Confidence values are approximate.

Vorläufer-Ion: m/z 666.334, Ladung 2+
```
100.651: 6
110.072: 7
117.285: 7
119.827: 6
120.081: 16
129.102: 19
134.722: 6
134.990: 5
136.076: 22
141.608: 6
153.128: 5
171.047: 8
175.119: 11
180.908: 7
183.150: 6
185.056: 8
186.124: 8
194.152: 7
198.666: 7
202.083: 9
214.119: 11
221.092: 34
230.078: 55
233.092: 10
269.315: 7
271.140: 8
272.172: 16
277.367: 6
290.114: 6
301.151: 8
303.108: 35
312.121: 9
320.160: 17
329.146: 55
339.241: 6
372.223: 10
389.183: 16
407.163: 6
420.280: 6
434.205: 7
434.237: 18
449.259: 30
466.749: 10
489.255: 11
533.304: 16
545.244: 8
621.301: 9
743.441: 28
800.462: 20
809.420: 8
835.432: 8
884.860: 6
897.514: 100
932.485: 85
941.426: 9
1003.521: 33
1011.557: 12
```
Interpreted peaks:
y1: 175.119
y2: 272.172
y5: 621.301
y7: 835.432
y8: 932.485
y8 2+: 466.749
y9: 1003.521
b2: 230.078
b3: 329.146
b3-NH3: 312.121
a2: 202.083
a3: 301.151
Best candidate: NDVAPTLM[+31.9898]SVPR
Confidence: probable
Other contenders: none close
PTMs: dioxidation on M8
Chemical formula: C55H94N16O20S
Calculated monoisotopic mass: 1330.6551 Da
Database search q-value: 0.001
From protein: Cadherin-1 (CDH1, P12830)
Protein positions: 785-796

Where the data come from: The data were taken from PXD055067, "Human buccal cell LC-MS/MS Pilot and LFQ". The sample material stems from Homo sapiens. The sample: material: buccal epithelial cells; clinical group: schizophrenia. The proteins were cleaved with trypsin. Mass spectrometer Q Exactive HF-X, fragmentation HCD.